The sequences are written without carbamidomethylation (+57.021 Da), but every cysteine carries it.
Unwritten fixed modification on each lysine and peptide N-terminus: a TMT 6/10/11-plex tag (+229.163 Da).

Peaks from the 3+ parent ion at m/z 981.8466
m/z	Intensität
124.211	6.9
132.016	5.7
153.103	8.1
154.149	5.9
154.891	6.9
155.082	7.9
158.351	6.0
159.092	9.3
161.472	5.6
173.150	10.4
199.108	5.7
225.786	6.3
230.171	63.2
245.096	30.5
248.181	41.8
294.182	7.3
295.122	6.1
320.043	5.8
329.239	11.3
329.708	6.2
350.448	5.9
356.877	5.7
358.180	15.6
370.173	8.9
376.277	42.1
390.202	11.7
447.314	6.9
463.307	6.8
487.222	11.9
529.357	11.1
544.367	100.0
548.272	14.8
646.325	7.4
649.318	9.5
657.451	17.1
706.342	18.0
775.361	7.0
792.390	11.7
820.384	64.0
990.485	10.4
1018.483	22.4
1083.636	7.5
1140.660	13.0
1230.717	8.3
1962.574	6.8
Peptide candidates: {"CSATGNPTPM[Oxidation]LEWIGGPSGQLPAK": 0.99}
PTMs: oxidation on M10
Molecular formula: C123[13C]8H209N31[15N]2O39S2
Theoretical neutral mass: 2942.5036 Da
Error: +4.9 ppm
Intensity explained: 72%
Backbone bonds with an ion: 12 of 23
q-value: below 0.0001
From protein: Basement membrane-specific heparan sulfate proteoglycan core protein (Hspg2, Q05793)
Protein's organism: Mus musculus
Neutral mass: 2942.518 Da
Interpreted peaks: 155.082: int. GP | 159.092: immonium W | 199.108: int. PT | 230.171: cleaved tag | 245.096: int. PM[Oxidation] | 358.180: int. PM[Oxidation]L | 370.173: int. TGNP | 376.277: y1 | 390.202: b1 | 447.314: y2 | 487.222: int. PM[Oxidation]LE | 544.367: y3 | 548.272: b3 | 649.318: b4 | 657.451: y4 | 706.342: b5 | 792.390: a6 | 820.384: b6 | 990.485: a8 | 1018.483: b8 | 1083.636: y9 | 1140.660: y10

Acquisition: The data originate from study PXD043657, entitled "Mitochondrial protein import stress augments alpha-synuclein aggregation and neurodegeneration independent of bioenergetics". Source species: Mus musculus. Experimental condition: material: spinal cord, Triton X-100 insoluble fraction; extract: 0.5% Triton X-100 insoluble fraction. Enzyme: trypsin. Measured on Orbitrap Fusion Lumos.